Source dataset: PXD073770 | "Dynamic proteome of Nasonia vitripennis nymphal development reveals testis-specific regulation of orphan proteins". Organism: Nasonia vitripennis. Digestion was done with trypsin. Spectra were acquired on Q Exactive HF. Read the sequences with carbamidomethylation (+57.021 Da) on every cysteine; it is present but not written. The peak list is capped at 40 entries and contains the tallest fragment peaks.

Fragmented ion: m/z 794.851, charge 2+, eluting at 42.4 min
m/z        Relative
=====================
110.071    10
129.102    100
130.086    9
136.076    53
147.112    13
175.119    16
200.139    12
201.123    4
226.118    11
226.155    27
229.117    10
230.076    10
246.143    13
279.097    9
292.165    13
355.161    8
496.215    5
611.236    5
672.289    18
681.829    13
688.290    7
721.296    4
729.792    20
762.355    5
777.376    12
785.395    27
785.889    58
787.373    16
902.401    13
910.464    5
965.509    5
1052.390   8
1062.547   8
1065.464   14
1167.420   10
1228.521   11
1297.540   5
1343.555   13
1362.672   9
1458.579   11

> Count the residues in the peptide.
Its length is 13 residues.

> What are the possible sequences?
YKSGDHVDYYDNL
How sure: 98%

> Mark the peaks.
136.076: Imm-Y, 787.373: b7, 1065.464: b9, 292.165: b2, 902.401: b8, 246.143: y2, 1343.555: b11, 1228.521: b10, 110.071: Imm-H, 229.117: y2-NH3, 1297.540: y11